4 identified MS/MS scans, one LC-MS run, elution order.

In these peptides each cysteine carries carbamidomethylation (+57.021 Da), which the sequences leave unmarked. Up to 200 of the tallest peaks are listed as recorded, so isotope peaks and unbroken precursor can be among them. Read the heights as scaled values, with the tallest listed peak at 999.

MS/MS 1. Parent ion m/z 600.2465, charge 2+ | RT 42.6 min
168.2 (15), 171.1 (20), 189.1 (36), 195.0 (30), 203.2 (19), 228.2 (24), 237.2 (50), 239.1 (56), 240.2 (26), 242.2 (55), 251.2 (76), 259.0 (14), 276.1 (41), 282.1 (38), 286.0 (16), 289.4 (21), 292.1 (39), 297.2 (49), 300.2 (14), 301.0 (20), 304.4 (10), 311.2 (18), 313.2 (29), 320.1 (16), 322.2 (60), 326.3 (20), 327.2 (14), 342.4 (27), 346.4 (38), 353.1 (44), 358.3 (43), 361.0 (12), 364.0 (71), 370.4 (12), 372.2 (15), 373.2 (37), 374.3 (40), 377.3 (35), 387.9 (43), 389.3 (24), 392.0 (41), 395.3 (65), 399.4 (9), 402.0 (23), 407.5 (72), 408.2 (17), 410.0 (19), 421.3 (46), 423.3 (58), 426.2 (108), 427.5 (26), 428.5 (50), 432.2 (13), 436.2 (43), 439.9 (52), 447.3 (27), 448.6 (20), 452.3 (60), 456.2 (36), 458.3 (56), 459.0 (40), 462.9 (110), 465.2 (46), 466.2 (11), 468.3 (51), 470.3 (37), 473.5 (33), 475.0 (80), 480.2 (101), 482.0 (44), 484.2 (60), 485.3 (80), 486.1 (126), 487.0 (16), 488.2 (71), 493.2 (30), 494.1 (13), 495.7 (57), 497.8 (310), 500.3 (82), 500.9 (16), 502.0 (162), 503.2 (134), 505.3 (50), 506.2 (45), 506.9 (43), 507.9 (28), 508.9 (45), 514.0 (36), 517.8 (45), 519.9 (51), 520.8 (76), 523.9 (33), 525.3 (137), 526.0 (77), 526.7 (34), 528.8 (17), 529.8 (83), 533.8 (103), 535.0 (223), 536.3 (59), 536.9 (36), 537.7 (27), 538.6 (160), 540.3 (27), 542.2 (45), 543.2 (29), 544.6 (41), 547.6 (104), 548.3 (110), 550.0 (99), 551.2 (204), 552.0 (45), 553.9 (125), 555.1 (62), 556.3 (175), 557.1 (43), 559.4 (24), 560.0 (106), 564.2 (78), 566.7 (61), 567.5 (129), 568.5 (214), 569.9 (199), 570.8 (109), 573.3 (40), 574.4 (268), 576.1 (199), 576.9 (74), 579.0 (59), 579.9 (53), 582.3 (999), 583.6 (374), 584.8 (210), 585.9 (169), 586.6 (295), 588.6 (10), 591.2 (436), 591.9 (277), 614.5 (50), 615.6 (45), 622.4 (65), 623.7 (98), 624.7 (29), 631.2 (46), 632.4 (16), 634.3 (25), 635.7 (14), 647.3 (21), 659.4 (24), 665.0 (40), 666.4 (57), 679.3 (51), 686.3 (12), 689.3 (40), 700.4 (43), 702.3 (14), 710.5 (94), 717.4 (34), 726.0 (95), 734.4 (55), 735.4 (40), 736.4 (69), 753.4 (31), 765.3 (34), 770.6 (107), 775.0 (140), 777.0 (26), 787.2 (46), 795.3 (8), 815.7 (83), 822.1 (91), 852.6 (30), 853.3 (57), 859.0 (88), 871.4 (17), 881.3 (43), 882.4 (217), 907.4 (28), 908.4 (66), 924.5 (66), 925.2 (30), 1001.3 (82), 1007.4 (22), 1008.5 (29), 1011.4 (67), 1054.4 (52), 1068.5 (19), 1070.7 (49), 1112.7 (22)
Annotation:
y2 +EK	276.1
y3 +M(ox)	423.3
y4 +Q	551.2
y5 +A	622.4
y7 +ME	882.4
y8 +E	1011.4
b2 +ST	189.1
b6-H2O	631.2
p-H2O++	591.2
Ranked matches: {"STEMEAQM(ox)EK": "90%", "STEM(ox)EAQMEK": "5%"}
Mods: oxidation on M8
Measured neutral mass: 1198.478 Da

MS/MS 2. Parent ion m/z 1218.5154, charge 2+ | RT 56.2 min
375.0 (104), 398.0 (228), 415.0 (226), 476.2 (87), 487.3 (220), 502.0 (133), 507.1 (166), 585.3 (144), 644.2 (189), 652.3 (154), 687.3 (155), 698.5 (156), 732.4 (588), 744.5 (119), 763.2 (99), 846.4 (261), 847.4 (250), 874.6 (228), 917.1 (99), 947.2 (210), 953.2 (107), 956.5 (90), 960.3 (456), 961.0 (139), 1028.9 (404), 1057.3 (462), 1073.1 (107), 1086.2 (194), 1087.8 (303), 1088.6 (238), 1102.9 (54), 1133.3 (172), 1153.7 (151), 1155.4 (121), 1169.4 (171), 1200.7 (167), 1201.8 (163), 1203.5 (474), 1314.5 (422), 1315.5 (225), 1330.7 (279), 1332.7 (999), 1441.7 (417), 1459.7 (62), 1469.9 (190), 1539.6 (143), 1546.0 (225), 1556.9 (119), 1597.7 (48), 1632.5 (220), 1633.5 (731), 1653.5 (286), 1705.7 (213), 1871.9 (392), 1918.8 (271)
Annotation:
y6	644.2
y8 +DS	846.4
y9 +N	960.3
y11 +DQ	1203.5
y12 +E	1332.7
y15 +SNV	1632.5
b16	1705.7
b5-NH3	502.0
b7-H2O	687.3
b9-NH3	874.6
b13-H2O	1330.7
b14-NH3	1459.7
Ranked matches: {"QDTSSEGVSNVEDQNDSDSTPPK": "90%"}
Mods: none
Measured neutral mass: 2435.016 Da

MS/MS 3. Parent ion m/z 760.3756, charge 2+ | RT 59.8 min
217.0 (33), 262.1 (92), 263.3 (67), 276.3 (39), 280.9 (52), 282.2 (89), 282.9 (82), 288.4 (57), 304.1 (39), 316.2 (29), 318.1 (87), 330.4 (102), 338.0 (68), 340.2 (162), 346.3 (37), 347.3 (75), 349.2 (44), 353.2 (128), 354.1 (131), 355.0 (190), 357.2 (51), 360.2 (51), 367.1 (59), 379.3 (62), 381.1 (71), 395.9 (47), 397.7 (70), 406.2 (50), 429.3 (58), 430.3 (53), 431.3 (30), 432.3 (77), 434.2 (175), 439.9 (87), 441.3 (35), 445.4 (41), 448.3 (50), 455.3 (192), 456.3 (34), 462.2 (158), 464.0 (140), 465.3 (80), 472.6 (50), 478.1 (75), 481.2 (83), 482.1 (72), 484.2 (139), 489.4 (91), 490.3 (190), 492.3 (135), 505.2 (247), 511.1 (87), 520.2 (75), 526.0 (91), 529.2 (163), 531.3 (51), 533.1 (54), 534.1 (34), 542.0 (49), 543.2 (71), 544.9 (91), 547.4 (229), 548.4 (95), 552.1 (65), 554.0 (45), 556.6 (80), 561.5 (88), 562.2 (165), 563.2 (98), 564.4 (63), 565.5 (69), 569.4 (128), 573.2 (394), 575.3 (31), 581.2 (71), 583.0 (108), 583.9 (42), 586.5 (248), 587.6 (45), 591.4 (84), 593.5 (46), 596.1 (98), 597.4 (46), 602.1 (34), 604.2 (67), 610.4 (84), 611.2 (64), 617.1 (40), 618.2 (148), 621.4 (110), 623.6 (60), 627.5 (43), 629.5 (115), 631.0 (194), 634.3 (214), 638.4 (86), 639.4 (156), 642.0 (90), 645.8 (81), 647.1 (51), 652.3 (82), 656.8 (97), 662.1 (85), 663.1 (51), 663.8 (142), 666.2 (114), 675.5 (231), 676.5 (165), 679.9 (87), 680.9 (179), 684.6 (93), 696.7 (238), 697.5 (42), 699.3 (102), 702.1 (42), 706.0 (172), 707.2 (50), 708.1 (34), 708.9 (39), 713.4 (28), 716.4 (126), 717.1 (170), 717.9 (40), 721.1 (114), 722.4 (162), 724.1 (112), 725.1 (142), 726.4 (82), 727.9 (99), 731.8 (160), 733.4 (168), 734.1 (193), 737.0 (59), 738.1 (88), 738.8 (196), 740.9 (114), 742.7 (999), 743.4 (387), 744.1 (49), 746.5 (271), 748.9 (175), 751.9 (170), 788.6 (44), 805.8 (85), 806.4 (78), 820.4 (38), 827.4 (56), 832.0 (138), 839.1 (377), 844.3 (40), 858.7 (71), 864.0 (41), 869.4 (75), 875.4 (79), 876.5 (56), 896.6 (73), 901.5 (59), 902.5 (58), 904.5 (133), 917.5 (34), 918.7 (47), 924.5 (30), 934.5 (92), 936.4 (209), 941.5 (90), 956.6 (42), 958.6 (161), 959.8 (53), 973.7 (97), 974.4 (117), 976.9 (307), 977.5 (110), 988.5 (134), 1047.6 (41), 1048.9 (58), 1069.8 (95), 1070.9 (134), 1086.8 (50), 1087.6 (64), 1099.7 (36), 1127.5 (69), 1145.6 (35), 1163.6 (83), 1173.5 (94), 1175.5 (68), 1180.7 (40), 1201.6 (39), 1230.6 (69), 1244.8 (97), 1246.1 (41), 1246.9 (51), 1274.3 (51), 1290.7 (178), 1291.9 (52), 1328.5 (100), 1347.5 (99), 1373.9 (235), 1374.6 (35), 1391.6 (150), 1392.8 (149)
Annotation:
y2 +EK	276.3
y3 +A	347.3
y4 +S	434.2
y5 +L	547.4
y8 +EEE	934.5
y9 +L	1047.6
y11 +NE	1290.7
y8-NH3	917.5
b4-H2O	455.3
b5-NH3	569.4
b7-NH3	827.4
b8-NH3	956.6
a3	316.2
a4	445.4
y5 iso1	548.4
Ranked matches: {"KTNELEEELSAEK": "90%"}
Mods: none
Measured neutral mass: 1518.737 Da

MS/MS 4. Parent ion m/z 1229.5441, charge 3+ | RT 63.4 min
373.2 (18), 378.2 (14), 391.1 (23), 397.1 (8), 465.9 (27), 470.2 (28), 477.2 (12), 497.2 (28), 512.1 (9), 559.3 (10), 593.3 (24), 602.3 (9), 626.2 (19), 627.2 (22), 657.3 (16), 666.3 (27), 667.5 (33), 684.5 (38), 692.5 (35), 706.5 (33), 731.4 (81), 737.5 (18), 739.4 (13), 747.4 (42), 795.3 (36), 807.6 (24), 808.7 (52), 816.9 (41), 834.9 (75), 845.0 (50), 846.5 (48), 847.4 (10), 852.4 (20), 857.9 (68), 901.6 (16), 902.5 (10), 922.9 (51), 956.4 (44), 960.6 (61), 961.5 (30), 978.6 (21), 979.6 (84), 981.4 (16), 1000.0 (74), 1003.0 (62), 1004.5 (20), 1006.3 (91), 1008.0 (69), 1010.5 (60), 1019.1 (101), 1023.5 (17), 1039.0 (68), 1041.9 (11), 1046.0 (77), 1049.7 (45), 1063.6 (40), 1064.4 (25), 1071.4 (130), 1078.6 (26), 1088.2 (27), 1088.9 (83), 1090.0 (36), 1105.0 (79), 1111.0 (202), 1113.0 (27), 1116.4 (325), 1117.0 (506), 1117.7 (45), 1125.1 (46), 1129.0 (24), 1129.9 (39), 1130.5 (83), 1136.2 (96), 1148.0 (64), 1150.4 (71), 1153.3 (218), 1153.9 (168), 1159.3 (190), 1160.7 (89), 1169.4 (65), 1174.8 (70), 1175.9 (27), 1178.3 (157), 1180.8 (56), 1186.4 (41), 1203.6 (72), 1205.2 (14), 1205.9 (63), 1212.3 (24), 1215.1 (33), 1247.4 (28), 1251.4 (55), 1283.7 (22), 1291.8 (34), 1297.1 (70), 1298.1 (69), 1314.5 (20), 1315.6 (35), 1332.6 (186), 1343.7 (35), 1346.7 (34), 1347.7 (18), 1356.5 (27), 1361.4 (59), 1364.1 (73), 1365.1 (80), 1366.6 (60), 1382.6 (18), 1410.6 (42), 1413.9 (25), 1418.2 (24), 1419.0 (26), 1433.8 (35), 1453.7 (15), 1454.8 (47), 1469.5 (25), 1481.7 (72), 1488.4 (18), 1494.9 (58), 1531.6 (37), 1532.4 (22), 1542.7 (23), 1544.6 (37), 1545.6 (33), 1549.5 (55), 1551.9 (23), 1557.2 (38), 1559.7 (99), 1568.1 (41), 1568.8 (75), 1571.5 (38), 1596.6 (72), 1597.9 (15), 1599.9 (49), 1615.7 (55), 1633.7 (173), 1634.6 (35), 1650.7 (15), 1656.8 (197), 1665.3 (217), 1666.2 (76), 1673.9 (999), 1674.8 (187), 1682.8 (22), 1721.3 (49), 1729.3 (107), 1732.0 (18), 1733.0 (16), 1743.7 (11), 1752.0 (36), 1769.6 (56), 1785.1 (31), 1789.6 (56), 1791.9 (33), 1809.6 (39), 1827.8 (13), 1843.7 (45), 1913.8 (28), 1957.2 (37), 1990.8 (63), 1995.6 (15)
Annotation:
y7	731.4
y8 +D	846.5
y9 +N	960.6
y11 +DQ	1203.6
y12 +E	1332.6
y19++	1003.0
y31+++	1116.4
y32+++ +Q	1159.3
b15	1682.8
b22++	1178.3
b19-H2O++	1019.1
b20++ or y10-NH3	1071.4
y31++ or b31++	1673.9
y8 iso1	847.4
y9 iso1	961.5
Ranked matches: {"VIQPNGNQDERQDTSSEGVSNVEDQNDSDSTPPK": "90%"}
Mods: none
Measured neutral mass: 3685.610 Da

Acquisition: The analysed material came from Homo sapiens. The sample: strain: CAL-51; material: cell lysate immunoprecipitate; health: breast carcinoma; treatment: control IgG; extract: SDS-PAGE gel band above 170 kDa. Digestion of the proteins employed trypsin. Run on LTQ Orbitrap Elite. Fragment masses are of low resolution, good to about 0.5 m/z.